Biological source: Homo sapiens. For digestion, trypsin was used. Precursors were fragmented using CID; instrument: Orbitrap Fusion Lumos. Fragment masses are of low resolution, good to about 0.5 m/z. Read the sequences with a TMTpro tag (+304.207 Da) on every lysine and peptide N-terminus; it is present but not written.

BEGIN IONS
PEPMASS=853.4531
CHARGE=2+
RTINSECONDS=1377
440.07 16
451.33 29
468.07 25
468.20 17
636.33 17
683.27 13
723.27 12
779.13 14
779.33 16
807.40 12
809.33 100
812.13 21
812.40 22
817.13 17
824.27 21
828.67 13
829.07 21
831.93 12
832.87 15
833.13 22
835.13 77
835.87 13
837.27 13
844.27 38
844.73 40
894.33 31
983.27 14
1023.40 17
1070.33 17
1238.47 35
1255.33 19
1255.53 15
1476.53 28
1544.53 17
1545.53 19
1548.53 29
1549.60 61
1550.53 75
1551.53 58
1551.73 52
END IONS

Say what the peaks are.
844.73: precursor-18^2, 1238.47: y_9, 894.33: y_6, 451.33: y_1, 468.07: b_1, 812.40: b_4, 1255.33: b_9, 1070.33: b_7, 1023.40: y_7, 636.33: y_3, 440.07: a_1, 983.27: b_6, 837.27: y_5, 683.27: b_3, 723.27: y_4

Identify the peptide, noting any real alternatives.
YSQEGNSGQK
ID confidence: 99%